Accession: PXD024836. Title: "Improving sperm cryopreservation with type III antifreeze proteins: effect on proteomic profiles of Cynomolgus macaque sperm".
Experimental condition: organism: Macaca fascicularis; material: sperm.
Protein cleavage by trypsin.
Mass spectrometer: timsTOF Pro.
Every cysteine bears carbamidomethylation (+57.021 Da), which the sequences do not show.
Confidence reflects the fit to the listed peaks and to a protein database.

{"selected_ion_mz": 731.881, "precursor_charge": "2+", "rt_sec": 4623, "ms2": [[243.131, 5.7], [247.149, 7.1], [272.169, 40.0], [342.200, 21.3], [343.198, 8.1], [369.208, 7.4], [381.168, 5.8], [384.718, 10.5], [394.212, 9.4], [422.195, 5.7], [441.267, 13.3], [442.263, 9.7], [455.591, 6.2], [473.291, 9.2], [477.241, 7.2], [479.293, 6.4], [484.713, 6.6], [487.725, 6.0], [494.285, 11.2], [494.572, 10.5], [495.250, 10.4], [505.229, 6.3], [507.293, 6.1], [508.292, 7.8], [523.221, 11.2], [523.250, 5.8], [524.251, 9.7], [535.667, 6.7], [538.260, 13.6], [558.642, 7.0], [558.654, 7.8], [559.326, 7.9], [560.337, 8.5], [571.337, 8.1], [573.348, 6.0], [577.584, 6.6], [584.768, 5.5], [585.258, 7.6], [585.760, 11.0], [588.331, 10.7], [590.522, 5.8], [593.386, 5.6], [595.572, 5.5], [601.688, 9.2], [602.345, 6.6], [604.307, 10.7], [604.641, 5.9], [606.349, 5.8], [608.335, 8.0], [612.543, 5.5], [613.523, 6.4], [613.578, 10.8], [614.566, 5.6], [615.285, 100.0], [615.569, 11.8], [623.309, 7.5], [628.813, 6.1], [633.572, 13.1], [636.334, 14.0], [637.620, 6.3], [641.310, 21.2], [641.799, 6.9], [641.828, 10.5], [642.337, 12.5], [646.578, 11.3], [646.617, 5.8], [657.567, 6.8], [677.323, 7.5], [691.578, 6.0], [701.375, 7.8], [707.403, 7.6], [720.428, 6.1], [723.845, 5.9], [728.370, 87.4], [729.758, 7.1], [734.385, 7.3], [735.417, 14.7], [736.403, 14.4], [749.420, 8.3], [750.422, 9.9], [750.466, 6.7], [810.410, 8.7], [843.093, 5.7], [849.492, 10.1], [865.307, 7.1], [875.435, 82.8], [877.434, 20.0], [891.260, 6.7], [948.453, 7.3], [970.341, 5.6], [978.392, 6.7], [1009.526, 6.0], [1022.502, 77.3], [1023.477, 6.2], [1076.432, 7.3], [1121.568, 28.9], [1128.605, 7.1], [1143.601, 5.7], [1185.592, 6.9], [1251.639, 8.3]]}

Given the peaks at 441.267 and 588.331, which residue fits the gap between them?
gap=147.064; residue=phenylalanine (F); residue mass=147.068

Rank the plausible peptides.
* VLEVFFIPMDPR | almost certain

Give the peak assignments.
y2: 272.169
y5: 615.285
y6: 728.370
y7: 875.435
y8: 1022.502
y9: 1121.568
b3: 342.200
b4: 441.267
b5: 588.331
a5: 560.337
VFF internal: 394.212
VFFI internal: 507.293
EVFF internal: 523.250